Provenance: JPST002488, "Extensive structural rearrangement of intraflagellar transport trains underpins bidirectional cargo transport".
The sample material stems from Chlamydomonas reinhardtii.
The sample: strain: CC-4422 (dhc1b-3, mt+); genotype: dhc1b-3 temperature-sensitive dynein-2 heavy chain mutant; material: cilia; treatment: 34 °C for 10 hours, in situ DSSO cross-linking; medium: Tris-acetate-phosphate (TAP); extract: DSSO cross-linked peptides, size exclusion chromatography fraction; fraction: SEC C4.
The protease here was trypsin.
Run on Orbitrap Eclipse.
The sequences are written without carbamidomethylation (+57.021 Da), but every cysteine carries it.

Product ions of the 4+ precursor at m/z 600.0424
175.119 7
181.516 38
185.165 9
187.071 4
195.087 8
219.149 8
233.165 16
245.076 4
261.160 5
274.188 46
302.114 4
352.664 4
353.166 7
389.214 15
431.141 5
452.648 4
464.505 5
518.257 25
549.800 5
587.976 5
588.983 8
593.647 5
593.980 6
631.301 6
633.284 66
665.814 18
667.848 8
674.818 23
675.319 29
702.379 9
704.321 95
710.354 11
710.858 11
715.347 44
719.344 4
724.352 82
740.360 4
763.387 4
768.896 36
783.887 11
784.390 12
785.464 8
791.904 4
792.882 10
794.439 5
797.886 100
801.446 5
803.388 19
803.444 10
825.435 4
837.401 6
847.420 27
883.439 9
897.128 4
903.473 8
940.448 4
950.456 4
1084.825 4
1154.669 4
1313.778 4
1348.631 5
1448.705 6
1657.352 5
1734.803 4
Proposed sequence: DWLHERPPETSVFVADEDVR (99%)
Explained intensity: 66%; Bonds covered: 12 of 19; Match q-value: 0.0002; Observed mass: 2396.140 Da; Order not shown by the fragments: D1-W2, L3-R6, P7-T10
Explained peaks:
175.119 7 y1
181.516 38 ?
185.165 9 ?
187.071 4 internal AD
195.087 8 ?
219.149 8 ?
233.165 16 ?
245.076 4 internal DE
261.160 5 ?
274.188 46 y2
302.114 4 b2
352.664 4 y6^2+
353.166 7 ?
389.214 15 y3
431.141 5 internal ADED
452.648 4 ?
464.505 5 ?
518.257 25 y4
549.800 5 ?
587.976 5 ?
588.983 8 ?
593.647 5 ?
593.980 6 ?
631.301 6 b10^2+
633.284 66 y5
665.814 18 b11-H2O^2+
667.848 8 ?
674.818 23 b11^2+
675.319 29 y12-NH3^2+
702.379 9 ?
704.321 95 y6
710.354 11 ?
710.858 11 ?
715.347 44 b12-H2O^2+
719.344 4 ?
724.352 82 b12^2+
740.360 4 ?
763.387 4 ?
768.896 36 ?
783.887 11 ?
784.390 12 ?
785.464 8 ?
791.904 4 ?
792.882 10 ?
794.439 5 ?
797.886 100 b13^2+
801.446 5 ?
803.388 19 y7
803.444 10 ?
825.435 4 ?
837.401 6 b6
847.420 27 b14^2+
883.439 9 ?
897.128 4 ?
903.473 8 ?
940.448 4 b16^2+
950.456 4 y8
1084.825 4 ?
1154.669 4 ?
1313.778 4 ?
1348.631 5 b11
1448.705 6 ?
1657.352 5 ?
1734.803 4 ?